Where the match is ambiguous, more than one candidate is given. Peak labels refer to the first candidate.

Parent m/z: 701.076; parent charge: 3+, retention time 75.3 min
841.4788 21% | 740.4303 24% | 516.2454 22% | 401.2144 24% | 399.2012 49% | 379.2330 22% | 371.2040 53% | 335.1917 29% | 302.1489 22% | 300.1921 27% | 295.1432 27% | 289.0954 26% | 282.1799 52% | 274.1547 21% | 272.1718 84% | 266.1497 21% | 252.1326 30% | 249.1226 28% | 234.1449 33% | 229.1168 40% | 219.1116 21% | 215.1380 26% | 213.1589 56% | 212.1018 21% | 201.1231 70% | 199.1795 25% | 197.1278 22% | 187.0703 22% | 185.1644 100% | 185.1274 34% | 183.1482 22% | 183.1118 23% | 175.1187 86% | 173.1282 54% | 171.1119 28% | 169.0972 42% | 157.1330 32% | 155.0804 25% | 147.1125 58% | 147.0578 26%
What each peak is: 147.11: y1 | 185.16: a2 | 213.16: b2 | 234.14: y2 | 252.13: int(PPG) | 266.15: int(APP) | 282.18: b3-18 | 300.19: b3 | 302.15: int(PGF) | 335.19: y3 | 379.23: int(IAPP) | 399.20: int(PPGF) | 841.48: y7
Candidate sequences:
  IVSIAPPGFPPAIFFVLTSK, probable
Theoretical neutral mass: 2100.2023 Da
Intensity explained: 36%
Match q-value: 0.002
Neutral mass: 2100.206 Da
Residues the ladder does not order: I1-V2, I4-I13, F14-L17

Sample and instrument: Digestion: trypsin. The experiment used HCD for fragmentation.